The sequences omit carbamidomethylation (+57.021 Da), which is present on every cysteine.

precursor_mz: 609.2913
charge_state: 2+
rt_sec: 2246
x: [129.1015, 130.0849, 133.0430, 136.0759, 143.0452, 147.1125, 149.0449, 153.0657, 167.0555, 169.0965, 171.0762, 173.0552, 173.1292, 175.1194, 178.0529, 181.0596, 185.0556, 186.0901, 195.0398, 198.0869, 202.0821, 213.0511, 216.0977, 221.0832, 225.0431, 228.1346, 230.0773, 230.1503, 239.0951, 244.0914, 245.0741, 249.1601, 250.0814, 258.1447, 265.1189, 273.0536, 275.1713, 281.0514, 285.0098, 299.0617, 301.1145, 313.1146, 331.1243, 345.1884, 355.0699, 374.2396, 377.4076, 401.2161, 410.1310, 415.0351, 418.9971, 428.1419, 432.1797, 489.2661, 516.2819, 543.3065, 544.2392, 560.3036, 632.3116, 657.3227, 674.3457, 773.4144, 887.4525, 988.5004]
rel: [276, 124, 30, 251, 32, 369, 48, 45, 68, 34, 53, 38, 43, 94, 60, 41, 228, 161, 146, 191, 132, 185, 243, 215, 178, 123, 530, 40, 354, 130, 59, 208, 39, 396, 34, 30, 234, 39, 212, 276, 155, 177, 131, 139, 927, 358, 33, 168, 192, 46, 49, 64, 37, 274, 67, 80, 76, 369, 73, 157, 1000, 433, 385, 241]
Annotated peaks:
- y1, 147.1125
- y2, 275.1713
- y3, 374.2396
- y4, 489.2661
- y5, 560.3036
- y6, 674.3457
- y7, 773.4144
- y8, 887.4525
- y9, 988.5004
- b2, 230.0773
- b3, 331.1243
- b5, 544.2392
- y1-H2O, 129.1015
- y1-NH3, 130.0849
- y2-NH3, 258.1447
- y6-NH3, 657.3227
- b2-NH3, 213.0511
- b3-H2O, 313.1146
- b4-NH3, 428.1419
- a2, 202.0821
- internal NT-H2O, 198.0869
- internal NT, 216.0977
- internal VQ, 228.1346
- internal NAD, 301.1145
Rank 1: DNTNVNADVQK
Confidence in the match: 99%
Elemental formula: C48H80N16O21; Calculated monoisotopic mass: 1216.5684 Da; Error: -0.3 ppm; Intensity explained: 57%; Protein's organism: Homo sapiens; Order not shown by the fragments: D1-N2

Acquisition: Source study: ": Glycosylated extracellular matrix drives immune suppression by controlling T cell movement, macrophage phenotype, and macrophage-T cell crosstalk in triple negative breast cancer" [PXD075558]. Species of origin: Homo sapiens. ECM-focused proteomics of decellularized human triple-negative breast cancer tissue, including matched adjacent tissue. Proteolysis: trypsin. Which instrument? Q Exactive.